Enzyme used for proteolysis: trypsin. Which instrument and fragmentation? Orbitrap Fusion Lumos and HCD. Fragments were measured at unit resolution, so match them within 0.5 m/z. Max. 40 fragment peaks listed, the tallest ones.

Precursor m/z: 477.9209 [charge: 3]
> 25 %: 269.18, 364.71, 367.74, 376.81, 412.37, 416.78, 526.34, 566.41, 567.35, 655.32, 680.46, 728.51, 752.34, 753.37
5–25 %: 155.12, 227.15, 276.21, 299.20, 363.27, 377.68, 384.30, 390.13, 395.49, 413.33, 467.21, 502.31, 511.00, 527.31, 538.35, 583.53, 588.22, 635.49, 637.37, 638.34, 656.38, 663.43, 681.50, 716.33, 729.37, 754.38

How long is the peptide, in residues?
A total of 13 residues.

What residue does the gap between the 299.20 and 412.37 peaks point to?
A residue mass of 113.08, that of leucine or isoleucine (L/I), matches the observed gap of 113.17.

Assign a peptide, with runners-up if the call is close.
KAVIPGNPEYSEK
Chance of being right: 0.99

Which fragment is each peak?
y2 (276.21), b3 (299.20), y3 (363.27), y6-H2O 2+ (367.74), y6 2+ (376.81), a4 (384.30), b4 (412.37), b4 M+1 (413.33), y9 2+ (511.00), y4 (526.34), y4 M+1 (527.31), b6 (566.41), y5-H2O (637.37), y5 (655.32), y5 M+1 (656.38), b7 (680.46), b7 M+1 (681.50), y6 (752.34), y6 M+1 (753.37)

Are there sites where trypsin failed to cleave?
Count: 1. Location: after K1.

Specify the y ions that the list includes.
y2, y3, y4, y5, y6 and y9.

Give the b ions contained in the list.
b3, b4, b6 and b7.